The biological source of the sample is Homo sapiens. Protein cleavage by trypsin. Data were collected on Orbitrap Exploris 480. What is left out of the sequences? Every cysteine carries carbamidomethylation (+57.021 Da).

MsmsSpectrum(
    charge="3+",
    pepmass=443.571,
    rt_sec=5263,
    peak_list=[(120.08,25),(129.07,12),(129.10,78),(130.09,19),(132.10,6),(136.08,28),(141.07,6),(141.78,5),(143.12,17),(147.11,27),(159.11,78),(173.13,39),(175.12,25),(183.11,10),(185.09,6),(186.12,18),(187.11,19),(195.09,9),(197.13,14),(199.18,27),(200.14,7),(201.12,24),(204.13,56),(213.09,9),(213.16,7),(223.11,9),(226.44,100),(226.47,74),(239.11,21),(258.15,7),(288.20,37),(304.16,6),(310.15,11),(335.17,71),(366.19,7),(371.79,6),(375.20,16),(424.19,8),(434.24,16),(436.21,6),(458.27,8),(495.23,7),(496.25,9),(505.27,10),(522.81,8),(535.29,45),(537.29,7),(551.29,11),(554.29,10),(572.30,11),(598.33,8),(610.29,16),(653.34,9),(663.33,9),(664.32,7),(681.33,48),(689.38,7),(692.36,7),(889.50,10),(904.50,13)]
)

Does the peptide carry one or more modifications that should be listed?
No, none.

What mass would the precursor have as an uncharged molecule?
(m/z − 1.00728) × 3 = 1327.691 Da.

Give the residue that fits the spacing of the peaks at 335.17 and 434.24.
The gap is 99.07, which matches valine (V), residue mass 99.07.

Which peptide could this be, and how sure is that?
SVTHANALTVMGK
Assignment confidence: 99%
Runners-up: none in contention

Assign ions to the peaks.
y1-H2O at 129.10; a2 at 159.11; y3 at 335.17; y2 at 204.13; b7 at 681.33; y5 at 535.29; y1 at 147.11; b2 at 187.11; y1-NH3 at 130.09; y2-H2O at 186.12; y4 at 434.24; b6 at 610.29; y9 at 904.50; internal THA at 310.15; b11-H2O^2 at 554.29; b5 at 496.25; b7-H2O at 663.33; a7 at 653.34

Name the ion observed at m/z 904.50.
m/z 904.50 is identified as y9, representing the last 9 residues (ANALTVMGK), charge 1+.

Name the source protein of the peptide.
Band 3 anion transport protein (SLC4A1, P02730), residues 731 to 743.